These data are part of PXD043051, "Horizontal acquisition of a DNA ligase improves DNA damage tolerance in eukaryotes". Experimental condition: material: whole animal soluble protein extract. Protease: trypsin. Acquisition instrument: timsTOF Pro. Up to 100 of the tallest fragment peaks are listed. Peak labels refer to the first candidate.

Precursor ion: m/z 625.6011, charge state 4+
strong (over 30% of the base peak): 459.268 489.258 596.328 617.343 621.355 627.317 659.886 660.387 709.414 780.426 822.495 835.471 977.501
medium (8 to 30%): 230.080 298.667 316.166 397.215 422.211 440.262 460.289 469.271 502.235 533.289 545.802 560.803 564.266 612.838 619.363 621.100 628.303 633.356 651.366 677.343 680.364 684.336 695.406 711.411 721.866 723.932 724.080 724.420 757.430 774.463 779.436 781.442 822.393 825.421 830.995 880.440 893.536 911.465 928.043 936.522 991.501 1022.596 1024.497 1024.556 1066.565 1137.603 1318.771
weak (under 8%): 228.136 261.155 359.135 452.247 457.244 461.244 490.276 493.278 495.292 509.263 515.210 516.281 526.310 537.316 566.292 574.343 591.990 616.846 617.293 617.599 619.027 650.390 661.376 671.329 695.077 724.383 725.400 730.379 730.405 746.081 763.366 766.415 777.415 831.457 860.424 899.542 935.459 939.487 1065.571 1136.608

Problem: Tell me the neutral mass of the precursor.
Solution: 2498.375 Da, from (m/z − 1.00728) × 4.

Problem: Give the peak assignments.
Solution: 459.268 is y4, 596.328 is y5, 298.667 is y5(2+), 709.414 is y6, 822.495 is y7, 893.536 is y8, 1318.771 is y12, 659.886 is y12(2+), 440.262 is y12(3+), 723.932 is y13(2+), 774.463 is y14(2+), 830.995 is y15(2+), 899.542 is y16(2+), 928.043 is y17(2+), 619.027 is y17(3+), 757.430 is y21(3+), 651.366 is y12-17(2+), 515.210 is b5-17, 627.317 is b6-18, 628.303 is b6-17, 684.336 is b7-18, 935.459 is b9-17, 621.100 is p-18(4+), 621.355 is p-17(4+), 619.363 is y17(3+) iso1, 660.387 is y12(2+) iso1

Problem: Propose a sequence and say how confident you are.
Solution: QTTSNLGHLTKPSIQALIHGLNR, secure, 99%
Apparently also in the isolation window: QVLMFSATLNK [z=2] - 228.136 is b2, 261.155 is y2, 633.356 is y6, 780.426 is y7, 911.465 is y8, 1024.556 is y9